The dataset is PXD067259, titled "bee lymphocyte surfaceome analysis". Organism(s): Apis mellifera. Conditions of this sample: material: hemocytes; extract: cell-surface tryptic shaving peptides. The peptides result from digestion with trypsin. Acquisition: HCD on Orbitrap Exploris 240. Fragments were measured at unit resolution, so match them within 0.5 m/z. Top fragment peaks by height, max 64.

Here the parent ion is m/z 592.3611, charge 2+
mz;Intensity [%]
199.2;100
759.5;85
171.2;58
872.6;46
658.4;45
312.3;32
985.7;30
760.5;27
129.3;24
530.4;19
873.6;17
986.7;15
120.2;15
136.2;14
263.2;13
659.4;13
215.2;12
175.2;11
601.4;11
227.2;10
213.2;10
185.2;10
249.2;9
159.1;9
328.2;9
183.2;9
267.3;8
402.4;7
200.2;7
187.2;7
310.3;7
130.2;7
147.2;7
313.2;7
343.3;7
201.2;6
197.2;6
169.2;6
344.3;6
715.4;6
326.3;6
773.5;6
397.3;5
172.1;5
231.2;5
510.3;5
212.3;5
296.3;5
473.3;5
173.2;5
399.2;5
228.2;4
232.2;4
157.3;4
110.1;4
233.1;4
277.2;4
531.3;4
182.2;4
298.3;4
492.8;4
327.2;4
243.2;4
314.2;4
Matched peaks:
y1-H2O 157.3
a2 171.2
y1 175.2
b2 199.2
y2-NH3 215.2
y2 232.2
b3 312.3
y3-NH3 328.2
y4 402.4
y5 473.3
y6 530.4
y6 13C 531.3
y7 601.4
y8 658.4
y8 13C 659.4
y9 759.5
y9 13C 760.5
y10 872.6
y10 13C 873.6
y11 985.7
y11 13C 986.7
Putative IDs: {"VVIITGAGAGLGR": "99%"}
Modified residues: none | Elemental formula: C52H94N16O15 | Calculated monoisotopic mass: 1182.7085 Da | Share of listed intensity explained: 65% | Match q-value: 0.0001 | Organism: Apis mellifera | Residues the ladder does not order: G10-L11